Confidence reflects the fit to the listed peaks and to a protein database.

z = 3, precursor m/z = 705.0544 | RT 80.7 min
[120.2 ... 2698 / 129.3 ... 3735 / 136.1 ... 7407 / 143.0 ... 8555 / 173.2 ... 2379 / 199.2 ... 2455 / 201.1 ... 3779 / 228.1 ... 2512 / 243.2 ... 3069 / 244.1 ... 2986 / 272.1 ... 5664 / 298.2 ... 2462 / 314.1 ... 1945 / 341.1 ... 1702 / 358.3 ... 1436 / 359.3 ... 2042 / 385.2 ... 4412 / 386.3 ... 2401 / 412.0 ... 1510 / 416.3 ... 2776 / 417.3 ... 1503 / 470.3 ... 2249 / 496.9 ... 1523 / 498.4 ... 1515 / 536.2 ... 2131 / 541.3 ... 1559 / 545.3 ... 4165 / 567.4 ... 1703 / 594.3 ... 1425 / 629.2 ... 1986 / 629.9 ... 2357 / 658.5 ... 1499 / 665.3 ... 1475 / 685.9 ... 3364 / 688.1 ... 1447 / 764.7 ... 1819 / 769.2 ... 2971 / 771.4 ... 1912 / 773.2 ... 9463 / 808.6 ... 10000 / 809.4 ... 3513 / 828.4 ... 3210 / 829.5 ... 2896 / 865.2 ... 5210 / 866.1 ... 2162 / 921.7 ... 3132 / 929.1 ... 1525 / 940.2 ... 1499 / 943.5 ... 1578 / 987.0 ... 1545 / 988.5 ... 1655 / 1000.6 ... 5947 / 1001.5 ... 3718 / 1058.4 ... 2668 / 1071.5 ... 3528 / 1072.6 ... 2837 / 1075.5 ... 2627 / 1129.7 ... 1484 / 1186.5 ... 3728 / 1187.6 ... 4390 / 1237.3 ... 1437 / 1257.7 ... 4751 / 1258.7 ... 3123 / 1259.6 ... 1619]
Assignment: AAELIASSLADAGDGLIELRK
Posterior probability: 99%
PTMs: none
Formula: C91H157N25O32
Precursor mass error: -0.6 ppm
Share of listed intensity explained: 53%
Backbone bonds with an ion: 16 of 20
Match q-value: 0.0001
Neutral mass: 2112.141 Da
Order not shown by the fragments: L19-K21
Ion assignments: y3 416.3 | y4 545.3 | y5 658.5 | y6 771.4 | y7 828.4 | y8 943.5 | y9 1000.6 | y10 1071.5 | y10^2 536.2 | y11 1186.5 | y11^2 594.3 | y12 1257.7 | y12^2 629.2 | y13^2 685.9 | y15^2 773.2 | y16^2 808.6 | y17^2 865.2 | y18^2 921.7 | b2 143.0 | b3 272.1 | b4 385.2 | b5 498.4 | a5 470.3 | y9+i 1001.5 | y10+i 1072.6 | y12+i 1258.7

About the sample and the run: The material is from Xenopus laevis. Experimental condition: material: egg extract; extract: biotinylated H3.3 N-terminal tail peptide pull-down, streptavidin beads. The proteins underwent trypsin digestion. Fragment spectra were generated by HCD and measured on Orbitrap Fusion. Low-resolution MS/MS; allow 0.5 m/z on fragment masses.